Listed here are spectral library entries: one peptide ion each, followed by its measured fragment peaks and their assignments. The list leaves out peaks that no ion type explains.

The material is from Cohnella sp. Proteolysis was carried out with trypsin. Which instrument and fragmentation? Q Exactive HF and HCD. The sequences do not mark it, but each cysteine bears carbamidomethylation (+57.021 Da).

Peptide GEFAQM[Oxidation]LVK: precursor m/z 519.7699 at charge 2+
(102.056,23%) E immonium;(120.081,100%) F immonium
(129.102,38%) y(1)-H2O;(130.087,30%) y(1)-NH3
(147.113,45%) y(1);(159.077,38%) a(2)
(187.072,31%) b(2);(634.358,21%) y(5)
(705.398,31%) y(6);(788.463,15%) y(7)-CH4SO
(852.468,18%) y(7)
Posterior probability: 99%

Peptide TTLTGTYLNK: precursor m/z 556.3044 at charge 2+
(129.102,32%) y(1)-H2O;(130.086,45%) y(1)-NH3
(136.075,10%) Y immonium;(147.113,17%) y(1)
(159.076,8%) int. TG;(175.108,76%) a(2)
(185.092,50%) b(2)-H2O;(187.144,23%) int. TL-CO
(203.103,78%) b(2);(215.139,25%) int. TL
(261.156,29%) y(2);(298.177,36%) b(3)-H2O
(316.186,9%) b(3);(374.239,17%) y(3)
(417.232,7%) b(4);(446.251,9%) y(8)-H2O^2
(537.305,12%) y(4);(547.297,11%) prec-H2O^2
(638.348,11%) y(5);(695.372,62%) y(6)
(778.405,8%) y(7)-H2O;(796.420,100%) y(7)
(909.503,83%) y(8)
Posterior probability: 99%

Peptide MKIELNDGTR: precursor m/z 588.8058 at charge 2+
(102.056,22%) E immonium;(104.053,16%) M immonium
(158.093,17%) y(1)-NH3;(175.121,43%) y(1)
(260.143,35%) b(2);(333.188,39%) y(3)
(373.228,26%) b(3);(523.290,23%) y(9)^2
(562.259,18%) y(5);(675.342,28%) y(6)
(804.388,61%) y(7);(917.470,100%) y(8)
Posterior probability: 99%